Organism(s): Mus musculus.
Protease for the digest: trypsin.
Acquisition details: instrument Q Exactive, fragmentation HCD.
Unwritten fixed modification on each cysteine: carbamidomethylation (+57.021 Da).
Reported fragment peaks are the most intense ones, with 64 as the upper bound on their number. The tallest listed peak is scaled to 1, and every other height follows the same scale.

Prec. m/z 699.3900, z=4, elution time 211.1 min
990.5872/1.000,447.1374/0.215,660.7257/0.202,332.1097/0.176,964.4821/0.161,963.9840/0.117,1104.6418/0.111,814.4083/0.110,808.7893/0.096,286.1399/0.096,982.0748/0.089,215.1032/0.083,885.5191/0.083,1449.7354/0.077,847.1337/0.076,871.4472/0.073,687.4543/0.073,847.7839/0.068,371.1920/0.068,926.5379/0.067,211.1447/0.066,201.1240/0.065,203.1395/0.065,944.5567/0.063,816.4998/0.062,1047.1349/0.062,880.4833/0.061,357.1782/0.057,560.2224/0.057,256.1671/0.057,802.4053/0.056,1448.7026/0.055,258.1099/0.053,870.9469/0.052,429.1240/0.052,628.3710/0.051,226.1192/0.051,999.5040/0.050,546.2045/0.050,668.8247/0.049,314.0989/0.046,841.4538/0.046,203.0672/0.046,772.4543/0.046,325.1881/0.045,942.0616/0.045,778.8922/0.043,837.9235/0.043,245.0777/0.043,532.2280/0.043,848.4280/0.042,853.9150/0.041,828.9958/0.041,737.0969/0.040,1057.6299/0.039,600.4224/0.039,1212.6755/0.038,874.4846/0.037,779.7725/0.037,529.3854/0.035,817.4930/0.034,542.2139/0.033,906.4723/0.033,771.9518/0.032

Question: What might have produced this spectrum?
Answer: GVVDSEDIPLNLSRELLQESALIRK
Match probability: 99%

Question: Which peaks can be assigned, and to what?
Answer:
y17^2: 990.5872
int DSED: 447.1374
y17^3: 660.7257
int DSE: 332.1097
y19^2: 1104.6418
y21^3: 808.7893
y17-NH3^2: 982.0748
int VD: 215.1032
y15^2: 885.5191
y22^3: 847.1337
y6: 687.4543
b4: 371.1920
y8-H2O: 926.5379
int IP: 211.1447
int LS: 201.1240
y8: 944.5567
y7: 816.4998
y18^2: 1047.1349
b3: 256.1671
int QE: 258.1099
y16^3: 628.3710
int DSE-H2O: 314.0989
int DS: 203.0672
y13^2 iso1: 772.4543
int PLN: 325.1881
y16^2: 942.0616
int ED: 245.0777
y9: 1057.6299
y5: 600.4224
y21^2: 1212.6755
y20^3: 779.7725
y4: 529.3854
y13^2: 771.9518

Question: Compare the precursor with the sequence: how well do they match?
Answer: The mass error is +2.6 ppm, as the calculated m/z is 699.3882.